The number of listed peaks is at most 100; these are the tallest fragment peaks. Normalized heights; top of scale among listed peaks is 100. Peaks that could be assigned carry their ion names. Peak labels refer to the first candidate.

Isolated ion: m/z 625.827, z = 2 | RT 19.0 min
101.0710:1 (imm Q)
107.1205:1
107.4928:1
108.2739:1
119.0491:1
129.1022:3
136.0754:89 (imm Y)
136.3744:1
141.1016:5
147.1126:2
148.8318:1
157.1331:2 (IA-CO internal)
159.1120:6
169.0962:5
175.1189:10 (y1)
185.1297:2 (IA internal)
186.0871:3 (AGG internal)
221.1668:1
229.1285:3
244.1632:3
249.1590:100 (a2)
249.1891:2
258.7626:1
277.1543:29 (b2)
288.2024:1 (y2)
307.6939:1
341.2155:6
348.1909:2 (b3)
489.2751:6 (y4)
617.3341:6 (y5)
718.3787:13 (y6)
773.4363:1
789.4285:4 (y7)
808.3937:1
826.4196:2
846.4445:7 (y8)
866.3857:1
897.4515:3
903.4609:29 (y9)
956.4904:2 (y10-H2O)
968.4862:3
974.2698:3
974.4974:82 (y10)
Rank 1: YIAGGATQNSIR (0.99)
Mods: none
Molecular formula: C53H87N17O18
Calculated mass: 1249.6415 Da
Explained intensity: 86%
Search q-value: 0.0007

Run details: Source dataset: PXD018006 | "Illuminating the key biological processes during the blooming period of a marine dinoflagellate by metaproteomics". Source species: Prorocentrum donghaiense. Conditions of this sample: material: cells (field phytoplankton); setting: coastal sea, dinoflagellate bloom area; extract: tryptic peptides, high-pH reversed-phase fraction. The proteins were cleaved with trypsin. Instrument: Q Exactive HF (fragmentation by HCD).